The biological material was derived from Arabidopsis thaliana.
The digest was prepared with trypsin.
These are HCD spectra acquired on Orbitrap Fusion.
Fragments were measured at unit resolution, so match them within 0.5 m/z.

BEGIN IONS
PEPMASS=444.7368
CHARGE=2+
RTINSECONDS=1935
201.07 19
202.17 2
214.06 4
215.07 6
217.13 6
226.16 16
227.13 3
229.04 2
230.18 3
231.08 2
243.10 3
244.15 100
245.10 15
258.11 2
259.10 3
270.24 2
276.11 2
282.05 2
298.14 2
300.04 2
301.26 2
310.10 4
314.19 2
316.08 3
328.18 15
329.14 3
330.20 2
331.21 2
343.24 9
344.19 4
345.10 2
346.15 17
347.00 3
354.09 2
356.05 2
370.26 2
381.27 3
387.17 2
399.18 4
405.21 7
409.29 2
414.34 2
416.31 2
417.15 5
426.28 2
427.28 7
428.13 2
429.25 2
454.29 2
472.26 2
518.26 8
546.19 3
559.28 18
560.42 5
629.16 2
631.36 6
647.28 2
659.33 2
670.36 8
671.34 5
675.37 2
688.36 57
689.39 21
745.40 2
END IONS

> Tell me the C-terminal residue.
Lysine (K)

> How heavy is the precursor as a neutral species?
Result 887.459 Da; calc: (m/z − 1.00728) × 2.

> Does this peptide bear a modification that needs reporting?
No, there is none to report.

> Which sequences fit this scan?
1) SIESEVPK | secure, 99%

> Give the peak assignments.
y2	244.15
y6	688.36
y6 isotope	689.39
b2	201.07
y5	559.28
y2-H2O	226.16
y3	343.24
a5	518.26
y6-H2O	670.36
y5 isotope	560.42
b4	417.15
b4-H2O	399.18
b5	546.19
y4	472.26

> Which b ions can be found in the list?
b2, b4 and b5.

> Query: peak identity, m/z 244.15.
For m/z 244.15, the assignment is y2: the last 2 residues (PK), charge 1+.